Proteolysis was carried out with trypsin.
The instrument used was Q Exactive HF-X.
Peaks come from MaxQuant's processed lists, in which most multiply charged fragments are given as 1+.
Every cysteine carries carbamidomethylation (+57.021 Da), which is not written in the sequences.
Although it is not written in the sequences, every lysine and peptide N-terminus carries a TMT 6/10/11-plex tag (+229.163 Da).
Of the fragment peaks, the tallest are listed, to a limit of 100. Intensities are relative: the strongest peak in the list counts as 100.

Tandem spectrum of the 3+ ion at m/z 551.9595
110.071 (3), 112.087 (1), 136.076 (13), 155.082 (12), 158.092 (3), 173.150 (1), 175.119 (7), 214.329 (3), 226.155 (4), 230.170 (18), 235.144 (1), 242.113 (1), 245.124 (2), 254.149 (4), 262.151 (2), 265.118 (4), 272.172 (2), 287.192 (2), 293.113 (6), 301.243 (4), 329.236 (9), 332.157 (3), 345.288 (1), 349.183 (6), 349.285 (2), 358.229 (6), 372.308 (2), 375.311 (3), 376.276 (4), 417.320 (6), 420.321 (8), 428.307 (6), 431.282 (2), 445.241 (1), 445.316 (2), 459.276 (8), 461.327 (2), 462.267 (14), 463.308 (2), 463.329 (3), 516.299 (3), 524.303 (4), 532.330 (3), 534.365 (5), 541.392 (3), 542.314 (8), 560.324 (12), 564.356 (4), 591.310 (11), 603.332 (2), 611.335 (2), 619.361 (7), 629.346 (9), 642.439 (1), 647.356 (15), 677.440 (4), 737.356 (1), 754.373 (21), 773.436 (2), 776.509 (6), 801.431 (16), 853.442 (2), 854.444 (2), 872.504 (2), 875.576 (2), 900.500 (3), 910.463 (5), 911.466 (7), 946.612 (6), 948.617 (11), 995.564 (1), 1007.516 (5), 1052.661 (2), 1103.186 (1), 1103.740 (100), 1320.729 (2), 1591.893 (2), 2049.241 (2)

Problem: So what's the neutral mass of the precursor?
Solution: 1652.857 Da, obtained as 3 × (m/z − 1.00728).

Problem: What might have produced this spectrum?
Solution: GATTSPGVYELSSR
Confidence in the match: 0.99

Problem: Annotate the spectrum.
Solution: 112.087 = imm(R-NH3), 136.076 = imm(Y), 158.092 = y1-NH3, 175.119 = y1, 230.170 = cleaved tag, 242.113 = SPG internal, 245.124 = y2-NH3, 254.149 = PGV internal, 262.151 = y2, 287.192 = b1, 332.157 = y3-NH3, 349.183 = y3, 358.229 = b2, 431.282 = a3, 445.241 = y4-NH3, 459.276 = b3, 462.267 = y4, 532.330 = a4, 542.314 = b4-H2O, 560.324 = b4, 591.310 = y5, 619.361 = a5, 629.346 = b5-H2O, 647.356 = b5, 754.373 = y6, 773.436 = a7, 801.431 = b7, 853.442 = y7, 872.504 = a8, 900.500 = b8, 910.463 = y8, 1007.516 = y9

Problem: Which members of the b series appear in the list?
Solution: b1, b2, b3, b4, b5, b7 and b8.